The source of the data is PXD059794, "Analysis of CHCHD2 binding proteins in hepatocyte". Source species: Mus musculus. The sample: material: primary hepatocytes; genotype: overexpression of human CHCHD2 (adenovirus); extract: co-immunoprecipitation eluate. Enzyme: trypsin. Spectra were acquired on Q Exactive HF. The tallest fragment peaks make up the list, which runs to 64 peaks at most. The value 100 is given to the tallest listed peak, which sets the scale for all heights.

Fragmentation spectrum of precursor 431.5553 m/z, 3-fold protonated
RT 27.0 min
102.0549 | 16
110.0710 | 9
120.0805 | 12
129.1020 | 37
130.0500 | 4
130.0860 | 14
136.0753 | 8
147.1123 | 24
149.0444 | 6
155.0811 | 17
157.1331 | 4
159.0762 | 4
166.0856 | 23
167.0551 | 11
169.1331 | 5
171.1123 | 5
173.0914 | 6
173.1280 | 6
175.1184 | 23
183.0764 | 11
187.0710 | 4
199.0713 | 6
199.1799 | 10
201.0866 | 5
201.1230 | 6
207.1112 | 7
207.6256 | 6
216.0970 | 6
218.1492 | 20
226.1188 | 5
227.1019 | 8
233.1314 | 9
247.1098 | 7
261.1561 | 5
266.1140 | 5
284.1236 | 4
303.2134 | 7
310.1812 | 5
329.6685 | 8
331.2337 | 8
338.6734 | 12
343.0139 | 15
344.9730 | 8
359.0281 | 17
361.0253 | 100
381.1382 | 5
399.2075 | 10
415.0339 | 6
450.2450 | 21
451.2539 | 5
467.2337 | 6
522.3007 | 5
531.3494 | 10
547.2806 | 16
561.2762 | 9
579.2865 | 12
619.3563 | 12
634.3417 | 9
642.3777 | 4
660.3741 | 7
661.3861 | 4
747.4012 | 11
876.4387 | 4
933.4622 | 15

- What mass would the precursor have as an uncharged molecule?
  1291.644 Da, obtained as 3 × (m/z − 1.00728).

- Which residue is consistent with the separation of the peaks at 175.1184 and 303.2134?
  A residue mass of 128.0950, that of lysine (K), matches the observed gap of 128.0950.

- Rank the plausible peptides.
    VM[Oxidation]IGESIDEKR - 99%

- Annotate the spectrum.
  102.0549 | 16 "imm(E)"
110.0710 | 9 "?"
120.0805 | 12 "?"
129.1020 | 37 "?"
130.0500 | 4 "?"
130.0860 | 14 "?"
136.0753 | 8 "?"
147.1123 | 24 "?"
149.0444 | 6 "?"
155.0811 | 17 "?"
157.1331 | 4 "?"
159.0762 | 4 "?"
166.0856 | 23 "?"
167.0551 | 11 "?"
169.1331 | 5 "?"
171.1123 | 5 "?"
173.0914 | 6 "?"
173.1280 | 6 "?"
175.1184 | 23 "y1"
183.0764 | 11 "?"
187.0710 | 4 "?"
199.0713 | 6 "?"
199.1799 | 10 "?"
201.0866 | 5 "?"
201.1230 | 6 "?"
207.1112 | 7 "?"
207.6256 | 6 "y3-H2O++"
216.0970 | 6 "?"
218.1492 | 20 "?"
226.1188 | 5 "?"
227.1019 | 8 "?"
233.1314 | 9 "?"
247.1098 | 7 "b2"
261.1561 | 5 "?"
266.1140 | 5 "?"
284.1236 | 4 "?"
303.2134 | 7 "y2"
310.1812 | 5 "?"
329.6685 | 8 "?"
331.2337 | 8 "?"
338.6734 | 12 "?"
343.0139 | 15 "?"
344.9730 | 8 "?"
359.0281 | 17 "?"
361.0253 | 100 "?"
381.1382 | 5 "?"
399.2075 | 10 "b4-H2O"
415.0339 | 6 "?"
450.2450 | 21 "?"
451.2539 | 5 "?"
467.2337 | 6 "y8++"
522.3007 | 5 "?"
531.3494 | 10 "?"
547.2806 | 16 "y4"
561.2762 | 9 "?"
579.2865 | 12 "?"
619.3563 | 12 "?"
634.3417 | 9 "?"
642.3777 | 4 "?"
660.3741 | 7 "?"
661.3861 | 4 "?"
747.4012 | 11 "y6"
876.4387 | 4 "y7"
933.4622 | 15 "y8"

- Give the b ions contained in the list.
  b2.

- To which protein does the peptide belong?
  Carbamoyl-phosphate synthase [ammonia], mitochondrial (Cps1, Q8C196), residues 1282 to 1292.

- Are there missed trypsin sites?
  The sequence shows 1: after K10.